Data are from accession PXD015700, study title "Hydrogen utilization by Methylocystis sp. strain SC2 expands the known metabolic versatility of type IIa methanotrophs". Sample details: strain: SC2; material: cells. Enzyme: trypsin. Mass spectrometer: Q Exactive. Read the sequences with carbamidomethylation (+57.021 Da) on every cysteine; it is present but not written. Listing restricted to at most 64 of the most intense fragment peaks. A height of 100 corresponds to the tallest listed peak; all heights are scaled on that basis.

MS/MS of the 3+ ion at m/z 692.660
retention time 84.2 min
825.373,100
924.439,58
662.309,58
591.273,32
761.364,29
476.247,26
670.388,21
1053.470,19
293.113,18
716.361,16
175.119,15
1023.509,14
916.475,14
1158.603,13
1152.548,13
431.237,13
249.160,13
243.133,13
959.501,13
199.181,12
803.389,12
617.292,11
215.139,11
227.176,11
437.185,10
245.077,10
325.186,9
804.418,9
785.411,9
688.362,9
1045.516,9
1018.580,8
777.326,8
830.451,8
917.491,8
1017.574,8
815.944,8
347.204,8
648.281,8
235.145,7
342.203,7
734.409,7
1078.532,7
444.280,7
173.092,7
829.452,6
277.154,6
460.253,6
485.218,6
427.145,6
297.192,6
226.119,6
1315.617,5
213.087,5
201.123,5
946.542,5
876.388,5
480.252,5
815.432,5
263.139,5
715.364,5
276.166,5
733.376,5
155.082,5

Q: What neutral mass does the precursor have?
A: Evaluating 3 × (m/z − 1.00728) gives 2074.958 Da.

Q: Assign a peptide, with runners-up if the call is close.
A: LYCPAGVYEVVYADEATR, high

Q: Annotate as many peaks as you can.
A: 155.082 -> AT-H2O internal, 173.092 -> AT internal, 175.119 -> y1, 226.119 -> PAG internal, 235.145 -> VY-CO internal, 245.077 -> DE internal, 249.160 -> a2, 263.139 -> VY internal, 276.166 -> y2, 277.154 -> b2, 293.113 -> YE internal, 325.186 -> PAGV internal, 347.204 -> y3, 437.185 -> b3, 476.247 -> y4, 591.273 -> y5, 617.292 -> PAGVYE internal, 733.376 -> a7, 761.364 -> b7, 825.373 -> y7, 1023.509 -> y9, 1053.470 -> b9, 1152.548 -> b10, 1315.617 -> y11

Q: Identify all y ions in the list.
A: y1, y2, y3, y4, y5, y7, y9 and y11.

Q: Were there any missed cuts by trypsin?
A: Zero missed sites.

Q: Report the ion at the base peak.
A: The peak at m/z 825.373 is assigned to y7, which represents the last 7 residues (YADEATR), charge 1+.

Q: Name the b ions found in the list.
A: b2, b3, b7, b9 and b10.